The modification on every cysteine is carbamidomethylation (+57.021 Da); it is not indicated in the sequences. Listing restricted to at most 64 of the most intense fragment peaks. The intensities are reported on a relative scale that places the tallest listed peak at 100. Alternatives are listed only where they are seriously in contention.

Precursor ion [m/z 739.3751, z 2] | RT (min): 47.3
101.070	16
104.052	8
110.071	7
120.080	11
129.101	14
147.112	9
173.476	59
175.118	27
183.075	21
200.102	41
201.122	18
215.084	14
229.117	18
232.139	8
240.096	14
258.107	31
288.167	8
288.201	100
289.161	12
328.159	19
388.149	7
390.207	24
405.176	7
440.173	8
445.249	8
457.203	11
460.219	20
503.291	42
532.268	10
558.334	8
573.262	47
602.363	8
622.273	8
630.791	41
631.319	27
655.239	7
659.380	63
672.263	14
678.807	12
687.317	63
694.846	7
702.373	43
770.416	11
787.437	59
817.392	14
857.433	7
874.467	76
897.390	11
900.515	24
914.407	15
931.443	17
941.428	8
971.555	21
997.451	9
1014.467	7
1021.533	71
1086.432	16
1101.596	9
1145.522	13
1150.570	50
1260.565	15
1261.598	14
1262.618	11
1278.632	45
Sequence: AQQEFSQGVLTNR
Confidence: 99%
Modifications: none
Elemental formula: C62H100N20O22
Monoisotopic mass: 1476.7321 Da
Cleavages seen: 11 of 12
Protein: Secretory carrier-associated membrane protein (H4Q32_018772, A0ABQ8LD37)
Precursor neutral mass: 1476.736 Da
Residues whose order the peaks leave open: A1-Q2
Marked peaks: 101.070 -> Q immonium, 120.080 -> F immonium, 175.118 -> y1, 183.075 -> b2-NH3, 200.102 -> b2, 240.096 -> internal-QE-H2O, 258.107 -> internal-QE, 289.161 -> y2, 328.159 -> b3, 390.207 -> y3, 405.176 -> internal-QEF, 440.173 -> b4-NH3, 457.203 -> b4, 503.291 -> y4, 602.363 -> y5, 659.380 -> y6, 694.846 -> y12-H2O++, 770.416 -> y7-NH3, 787.437 -> y7, 857.433 -> y8-NH3, 874.467 -> y8, 1021.533 -> y9, 1150.570 -> y10, 1261.598 -> y11-NH3, 1278.632 -> y11
Probable co-eluting peptide: SSNSEAIQTINVGR (2+, m/z 738.38): 232.139 -> y2, 445.249 -> y4, 558.334 -> y5, 900.515 -> y8, 971.555 -> y9

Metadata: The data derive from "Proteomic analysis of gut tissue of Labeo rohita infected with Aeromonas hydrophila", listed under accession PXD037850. The sample was taken from Labeo rohita. Recorded for this sample: material: intestine tissue; treatment: vehicle (PBS injection); time: 48 hours post infection. Digest: trypsin. For these measurements the instrument was Orbitrap Fusion and fragmentation was done by HCD.